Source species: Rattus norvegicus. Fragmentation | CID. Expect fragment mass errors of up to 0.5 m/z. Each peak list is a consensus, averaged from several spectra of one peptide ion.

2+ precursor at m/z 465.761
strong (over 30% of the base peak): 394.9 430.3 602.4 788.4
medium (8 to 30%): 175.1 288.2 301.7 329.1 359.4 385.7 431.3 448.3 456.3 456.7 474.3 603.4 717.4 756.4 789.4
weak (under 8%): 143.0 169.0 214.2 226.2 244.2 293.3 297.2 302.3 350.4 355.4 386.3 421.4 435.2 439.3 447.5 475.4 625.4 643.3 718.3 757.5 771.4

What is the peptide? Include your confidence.
AAADKWLR
How sure: secure

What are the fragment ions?
b2 (143.0); y1 (175.1); b3 (214.2); y2 (288.2); y4++ (301.7); b4 (329.1); y5++ (359.4); y6-H2O++ (385.7); y6++ (394.9); y7++ (430.3); b5-H2O (439.3); y3-H2O (456.3); parent-H2O++ (456.7); y3 (474.3); y3 13C (475.4); y4 (602.4); y4 13C (603.4); b6-H2O (625.4); b6 (643.3); y5 (717.4); y5 13C (718.3); b7 (756.4); b7 13C (757.5); y6-NH3 (771.4); y6 (788.4); y6 13C (789.4)